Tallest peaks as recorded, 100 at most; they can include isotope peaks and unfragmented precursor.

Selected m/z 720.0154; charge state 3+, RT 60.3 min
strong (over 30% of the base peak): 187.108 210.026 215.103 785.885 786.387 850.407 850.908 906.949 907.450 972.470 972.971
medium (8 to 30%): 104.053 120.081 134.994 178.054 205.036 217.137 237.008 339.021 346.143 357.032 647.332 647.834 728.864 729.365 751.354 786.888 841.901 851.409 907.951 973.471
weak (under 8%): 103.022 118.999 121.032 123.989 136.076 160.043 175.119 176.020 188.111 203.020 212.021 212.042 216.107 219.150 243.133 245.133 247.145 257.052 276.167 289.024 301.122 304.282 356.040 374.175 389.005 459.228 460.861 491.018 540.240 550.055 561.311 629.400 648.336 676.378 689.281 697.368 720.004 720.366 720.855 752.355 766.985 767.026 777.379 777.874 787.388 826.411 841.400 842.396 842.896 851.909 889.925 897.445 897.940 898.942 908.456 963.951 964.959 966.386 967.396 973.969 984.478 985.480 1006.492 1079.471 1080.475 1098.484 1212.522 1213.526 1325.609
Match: DVMLENYGNVFSLDRETR, high
Calculated monoisotopic mass: 2157.0161 Da
Precursor mass error: +3.8 ppm
Matched intensity: 65%
Backbone bonds with an ion: 9 of 17
Neutral mass: 2157.024 Da
Residues whose order the peaks leave open: D1-V2, G8-D14, R15-E16
Fragment ions: immonium M 104.053, immonium F 120.081, immonium Y 136.076, y1 175.119, a2 187.108, a2 iso1 188.111, b2 215.103, b2 iso1 216.107, int(ML-CO) 217.137, int(VF-CO) 219.150, int(LE) 243.133, int(ML) 245.133, int(VF) 247.145, y2 276.167, b3 346.143, int(MLE) 374.175, b4 459.228, y4 561.311, y11²⁺ 647.332, y11²⁺ iso1 647.834, y11²⁺ iso2 648.336, y12²⁺ 728.864, y12²⁺ iso1 729.365, y13-NH3²⁺ 777.379, y13-NH3²⁺ iso1 777.874, y13²⁺ 785.885, y13²⁺ iso1 786.387, y13²⁺ iso2 786.888, y13²⁺ iso3 787.388, y14-H2O²⁺ 841.400, y14-NH3²⁺ 841.901, y14-NH3²⁺ iso1 842.396, y14-NH3²⁺ iso2 842.896, y14²⁺ 850.407, y14²⁺ iso1 850.908, y14²⁺ iso2 851.409, y14²⁺ iso3 851.909, y15²⁺ 906.949, y15²⁺ iso1 907.450, y15²⁺ iso2 907.951, y15²⁺ iso3 908.456, y16-NH3²⁺ 963.951, y16²⁺ 972.470, y16²⁺ iso1 972.971, y16²⁺ iso2 973.471, y16²⁺ iso3 973.969, y8-NH3 1006.492

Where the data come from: Material from Homo sapiens was analysed. Sample conditions: strain: U2OS; material: cells; method: Q Exactive HF; fraction: F3. enzyme=trypsin. The method of fragmentation was HCD.